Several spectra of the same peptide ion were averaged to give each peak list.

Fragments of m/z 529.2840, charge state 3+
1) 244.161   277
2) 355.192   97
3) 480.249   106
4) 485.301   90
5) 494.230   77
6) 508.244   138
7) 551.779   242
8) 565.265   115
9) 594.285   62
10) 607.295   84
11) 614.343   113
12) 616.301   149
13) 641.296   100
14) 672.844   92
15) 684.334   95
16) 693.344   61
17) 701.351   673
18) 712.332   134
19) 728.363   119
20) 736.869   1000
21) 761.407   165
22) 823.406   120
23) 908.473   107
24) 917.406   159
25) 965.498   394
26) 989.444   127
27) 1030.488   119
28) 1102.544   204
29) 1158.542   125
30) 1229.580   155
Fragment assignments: 244.161 y2 +PK; 485.301 y4 +LQ; 614.343 y5 +E; 761.407 y6 +F; 908.473 y7 +F; 965.498 y8 +G; 1102.544 y9 +H; 551.779 y9²⁺; 616.301 y10²⁺ +E; 672.844 y11²⁺ +I; 701.351 y12²⁺ +G; 736.869 y13²⁺ +A; 355.192 y3-NH3; 607.295 y10-H2O²⁺; 728.363 y13-NH3²⁺
First choice: IAGIEHGFFELQPK
Certainty: 99%
Theoretical neutral mass: 1584.8300 Da | Stretches of unproven order: L11-Q12, P13-K14

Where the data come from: In terms of species, the sample is from Zea mays. The experiment used CID for fragmentation.